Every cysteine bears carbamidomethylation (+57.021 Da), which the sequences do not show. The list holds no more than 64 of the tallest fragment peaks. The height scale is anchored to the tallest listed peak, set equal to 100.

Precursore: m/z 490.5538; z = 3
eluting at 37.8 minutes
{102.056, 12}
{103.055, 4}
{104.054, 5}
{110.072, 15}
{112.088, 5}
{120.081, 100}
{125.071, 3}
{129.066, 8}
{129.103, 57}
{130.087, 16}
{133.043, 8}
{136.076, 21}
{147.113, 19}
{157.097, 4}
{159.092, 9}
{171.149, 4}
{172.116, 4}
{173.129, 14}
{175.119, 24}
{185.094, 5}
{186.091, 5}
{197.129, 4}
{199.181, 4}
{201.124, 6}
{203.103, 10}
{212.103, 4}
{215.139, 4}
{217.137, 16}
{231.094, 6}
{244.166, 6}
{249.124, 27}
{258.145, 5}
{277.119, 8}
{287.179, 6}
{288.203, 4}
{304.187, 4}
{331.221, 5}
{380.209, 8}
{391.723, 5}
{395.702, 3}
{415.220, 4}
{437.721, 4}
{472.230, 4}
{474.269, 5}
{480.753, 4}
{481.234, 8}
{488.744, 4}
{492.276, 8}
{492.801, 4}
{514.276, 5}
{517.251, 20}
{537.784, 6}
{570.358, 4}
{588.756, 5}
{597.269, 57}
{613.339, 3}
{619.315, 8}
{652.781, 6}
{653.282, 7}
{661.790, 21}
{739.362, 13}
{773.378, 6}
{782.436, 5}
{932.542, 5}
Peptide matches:
1. FECGWCVAERR (confidence 99%)
Monoisotopic mass: 1468.6340 Da
Error: +3.8 ppm
Explained intensity: 49%
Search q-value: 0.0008
Precursor neutral mass: 1468.640 Da
Residues whose order the peaks leave open: C6-E9
Ions assigned: F immonium (120.08); y9^2+ (597.27); a2 (249.12); y1 (175.12); y10^2+ (661.79); y8^2+ (517.25); E immonium (102.06); W immonium (159.09); b2 (277.12); C(cam) immonium (133.04); y10-NH3^2+ (653.28); y10-H2O^2+ (652.78); y6-NH3 (773.38); R-NH3 immonium (112.09); y2 (331.22); y4-NH3 (514.28); y9-NH3^2+ (588.76); y7^2+ (488.74); y6^2+ (395.70); y5-NH3 (613.34)

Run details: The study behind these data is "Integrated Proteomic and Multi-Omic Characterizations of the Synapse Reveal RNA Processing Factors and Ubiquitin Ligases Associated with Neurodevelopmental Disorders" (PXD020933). The study's record names Homo sapiens and Mus musculus. The proteins underwent trypsin digestion. For these measurements the instrument was Q Exactive and fragmentation was done by HCD.